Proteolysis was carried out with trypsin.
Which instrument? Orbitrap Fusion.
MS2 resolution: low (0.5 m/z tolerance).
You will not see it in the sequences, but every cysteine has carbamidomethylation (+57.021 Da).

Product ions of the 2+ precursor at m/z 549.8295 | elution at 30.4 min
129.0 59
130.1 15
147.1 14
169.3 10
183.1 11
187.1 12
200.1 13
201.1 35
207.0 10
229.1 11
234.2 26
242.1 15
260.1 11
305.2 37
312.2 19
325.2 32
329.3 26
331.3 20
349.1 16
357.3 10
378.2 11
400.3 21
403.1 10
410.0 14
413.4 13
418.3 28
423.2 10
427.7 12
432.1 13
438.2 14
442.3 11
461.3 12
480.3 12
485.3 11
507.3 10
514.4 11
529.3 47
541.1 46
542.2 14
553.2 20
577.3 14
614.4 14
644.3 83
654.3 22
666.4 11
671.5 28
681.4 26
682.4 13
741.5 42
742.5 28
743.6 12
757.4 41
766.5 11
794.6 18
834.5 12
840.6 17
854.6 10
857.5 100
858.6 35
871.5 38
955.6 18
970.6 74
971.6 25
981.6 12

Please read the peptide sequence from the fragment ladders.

A precursor at m/z 549.8295 with charge 2+ means a neutral mass of 1097.644 Da.

y ions read from the C-terminal end; the starting point is water plus a proton (19.018):
y1 147.1: +128.1 = K/Q
y2 234.2: +87.1 = S
y3 305.2: +71.0 = A
y4 418.3: +113.1 = L/I
y6 614.4: +196.1 = tentatively P + V, order unknown
y7 671.5: +57.1 = G
y8 742.5: +71.0 = A
y9 857.5: +115.0 = D
y10 970.6: +113.1 = L/I
Taking the last y ion from MH+ leaves 128.1 = K/Q

b ladder (N-terminus first), start = proton (1.007):
b? 357.3: +356.3 = a stretch of undetermined residues
b? 485.3: +128.0 = tentatively K/Q, or A + G, order unknown
b? 681.4: +196.1 = tentatively P + V, order unknown
b? 794.6: +113.2 = L/I
MH+ less water exceeds the last b ion by 286.0, corresponding to a stretch of undetermined residues

Reading, N- to C-terminus: (K/Q)LDAG[196.1 Da]LAS(K/Q) (unresolved stretches are given as masses). L stands for leucine or isoleucine, which have the same mass.

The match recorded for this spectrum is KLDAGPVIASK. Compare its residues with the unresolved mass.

- PV: calculated 196.121, observed 196.1
Peptide mass: 1097.644 Da (calculated).

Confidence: secure
Labelled peaks:
147.1: y1
234.2: y2
305.2: y3
418.3: y4
614.4: y6
671.5: y7
742.5: y8
857.5: y9
970.6: y10
357.3: b3
485.3: b5
681.4: b7
794.6: b8
329.3: a3
766.5: a8
400.3: a4 or y4-H2O
541.1: parent-H2O++
682.4: b7 13C
743.6: y8 13C
858.6: y9 13C
971.6: y10 13C